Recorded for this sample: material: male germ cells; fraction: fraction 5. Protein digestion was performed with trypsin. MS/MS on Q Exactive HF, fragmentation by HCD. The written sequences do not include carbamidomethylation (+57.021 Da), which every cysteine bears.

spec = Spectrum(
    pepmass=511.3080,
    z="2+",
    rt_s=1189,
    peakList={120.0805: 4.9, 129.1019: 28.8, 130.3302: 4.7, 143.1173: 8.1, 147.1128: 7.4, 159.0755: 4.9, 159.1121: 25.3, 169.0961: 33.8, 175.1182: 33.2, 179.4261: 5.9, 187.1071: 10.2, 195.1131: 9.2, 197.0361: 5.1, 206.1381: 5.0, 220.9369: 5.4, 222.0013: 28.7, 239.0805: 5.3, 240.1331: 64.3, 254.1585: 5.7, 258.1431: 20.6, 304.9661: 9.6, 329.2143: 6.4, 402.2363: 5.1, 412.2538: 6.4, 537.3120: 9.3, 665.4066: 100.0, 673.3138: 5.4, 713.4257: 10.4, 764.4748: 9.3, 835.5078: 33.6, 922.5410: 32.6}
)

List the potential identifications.
VSAVPRPPAK
Assignment confidence: secure, 99%
Other contenders: none close

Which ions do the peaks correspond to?
129.1019 y1-H2O+
147.1128 y1+
159.0755 int SA
159.1121 a2+
169.0961 b2-H2O+
187.1071 b2+
195.1131 int PP
240.1331 b3-H2O+
254.1585 int PR
258.1431 b3+
412.2538 y4+
665.4066 y6+
764.4748 y7+
835.5078 y8+
922.5410 y9+

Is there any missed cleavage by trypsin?
Zero missed sites.

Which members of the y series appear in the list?
y1, y4, y6, y7, y8 and y9.

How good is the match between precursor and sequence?
From the calculated m/z, 511.3113, an error of -6.4 ppm follows.

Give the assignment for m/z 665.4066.
The peak at m/z 665.4066 is the ion y6+, which here means the last 6 residues (PRPPAK), charge 1+.